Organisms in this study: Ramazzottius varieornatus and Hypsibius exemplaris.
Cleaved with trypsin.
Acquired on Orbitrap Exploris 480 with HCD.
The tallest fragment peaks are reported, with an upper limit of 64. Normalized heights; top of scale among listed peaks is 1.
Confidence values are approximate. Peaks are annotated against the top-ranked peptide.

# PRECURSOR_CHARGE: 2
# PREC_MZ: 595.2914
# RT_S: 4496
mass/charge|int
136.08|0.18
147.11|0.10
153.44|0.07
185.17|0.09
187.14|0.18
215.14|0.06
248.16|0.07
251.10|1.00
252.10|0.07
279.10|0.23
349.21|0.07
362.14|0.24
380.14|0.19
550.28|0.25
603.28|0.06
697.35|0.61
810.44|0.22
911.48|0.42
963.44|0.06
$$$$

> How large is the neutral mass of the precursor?
M = (m/z − 1.00728) × 2 = 1188.568 Da.

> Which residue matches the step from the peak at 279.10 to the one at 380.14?
The difference is 101.04, which corresponds to threonine (T), residue mass 101.05.

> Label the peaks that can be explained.
136.08 = immonium Y, 147.11 = y1, 187.14 = internal TL-28, 215.14 = internal TL, 248.16 = y2, 251.10 = a2, 279.10 = b2, 349.21 = y3, 362.14 = b3-18, 380.14 = b3, 550.28 = y5, 697.35 = y6, 810.44 = y7, 911.48 = y8

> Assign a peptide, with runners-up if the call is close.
{"DYTLFSNTTK": "very high"}

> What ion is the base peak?
The ion observed at m/z 251.10 is a2. It represents the first 2 residues (DY), charge 1+, minus CO.

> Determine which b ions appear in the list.
b2 and b3.